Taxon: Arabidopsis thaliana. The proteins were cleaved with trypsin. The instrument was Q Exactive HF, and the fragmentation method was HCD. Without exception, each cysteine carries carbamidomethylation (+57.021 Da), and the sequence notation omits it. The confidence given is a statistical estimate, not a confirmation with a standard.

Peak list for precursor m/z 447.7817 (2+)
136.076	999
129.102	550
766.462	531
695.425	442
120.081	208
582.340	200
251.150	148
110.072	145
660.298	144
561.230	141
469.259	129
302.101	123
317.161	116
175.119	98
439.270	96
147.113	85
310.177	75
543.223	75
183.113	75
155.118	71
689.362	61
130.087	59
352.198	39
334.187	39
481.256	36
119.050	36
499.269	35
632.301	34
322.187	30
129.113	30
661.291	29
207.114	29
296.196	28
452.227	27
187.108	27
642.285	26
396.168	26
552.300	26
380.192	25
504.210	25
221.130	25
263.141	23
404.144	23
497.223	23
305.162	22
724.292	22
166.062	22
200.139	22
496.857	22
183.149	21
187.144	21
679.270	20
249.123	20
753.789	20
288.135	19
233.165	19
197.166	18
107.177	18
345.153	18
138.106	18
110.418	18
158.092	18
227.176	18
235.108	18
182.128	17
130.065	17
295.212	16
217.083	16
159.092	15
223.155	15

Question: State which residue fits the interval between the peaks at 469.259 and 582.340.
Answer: Observed difference: 113.081. Matching residue: leucine or isoleucine (L/I). Residue mass: 113.084.

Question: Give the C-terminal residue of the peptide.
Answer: R = arginine.

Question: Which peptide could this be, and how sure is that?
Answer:
  KALLFFR - near certain

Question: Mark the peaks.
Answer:
- 120.08: Imm-F
- 129.11: Imm-R
- 158.09: y1-NH3
- 175.12: y1
- 182.13: b2-H2O
- 183.11: b2-NH3
- 200.14: b2
- 295.21: b3-H2O
- 296.20: b3-NH3
- 305.16: y2-NH3
- 322.19: y2
- 439.27: prec-NH3^2
- 452.23: y3-NH3
- 469.26: y3
- 582.34: y4
- 695.43: y5
- 766.46: y6

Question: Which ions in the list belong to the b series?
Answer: b2.

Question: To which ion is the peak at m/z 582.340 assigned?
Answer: mz=582.340; ion=y4; description=the last 4 residues (LFFR), charge 1+